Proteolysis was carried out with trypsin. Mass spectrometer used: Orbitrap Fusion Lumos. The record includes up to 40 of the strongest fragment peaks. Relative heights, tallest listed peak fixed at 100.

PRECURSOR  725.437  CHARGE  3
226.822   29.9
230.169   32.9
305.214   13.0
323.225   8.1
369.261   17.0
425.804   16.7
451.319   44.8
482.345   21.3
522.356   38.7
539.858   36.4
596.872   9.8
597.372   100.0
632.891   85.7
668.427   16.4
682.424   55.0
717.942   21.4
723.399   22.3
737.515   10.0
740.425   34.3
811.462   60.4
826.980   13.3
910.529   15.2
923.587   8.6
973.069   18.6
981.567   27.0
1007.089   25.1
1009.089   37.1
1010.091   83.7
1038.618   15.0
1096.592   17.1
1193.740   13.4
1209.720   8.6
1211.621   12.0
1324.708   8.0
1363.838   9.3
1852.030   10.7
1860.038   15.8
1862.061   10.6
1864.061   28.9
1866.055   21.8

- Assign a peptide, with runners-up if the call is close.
  (tmtpro)-K(tmtpro)LIDDAVAW(diox)AK(tmtpro)
ID confidence: probable, 90%

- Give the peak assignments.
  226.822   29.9 [none]
230.169   32.9 [none]
305.214   13.0 [cleaved tag]
323.225   8.1 [none]
369.261   17.0 [b1(2+)]
425.804   16.7 [b2(2+)]
451.319   44.8 [y1]
482.345   21.3 [b3(2+)]
522.356   38.7 [y2]
539.858   36.4 [b4(2+)]
596.872   9.8 [none]
597.372   100.0 [b5(2+)]
632.891   85.7 [b6(2+)]
668.427   16.4 [none]
682.424   55.0 [b7(2+)]
717.942   21.4 [b8(2+)]
723.399   22.3 [y3-17]
737.515   10.0 [b1]
740.425   34.3 [y3]
811.462   60.4 [y4]
826.980   13.3 [b9(2+)]
910.529   15.2 [y5]
923.587   8.6 [none]
973.069   18.6 [none]
981.567   27.0 [y6]
1007.089   25.1 [none]
1009.089   37.1 [none]
1010.091   83.7 [none]
1038.618   15.0 [none]
1096.592   17.1 [y7]
1193.740   13.4 [b5]
1209.720   8.6 [none]
1211.621   12.0 [y8]
1324.708   8.0 [y9]
1363.838   9.3 [b7]
1852.030   10.7 [none]
1860.038   15.8 [none]
1862.061   10.6 [none]
1864.061   28.9 [none]
1866.055   21.8 [none]

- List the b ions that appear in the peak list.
  b1, b2, b3, b4, b5, b6, b7, b8 and b9.

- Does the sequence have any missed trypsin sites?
  1 in total, after K1.

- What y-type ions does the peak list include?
  y1, y2, y3, y4, y5, y6, y7, y8 and y9.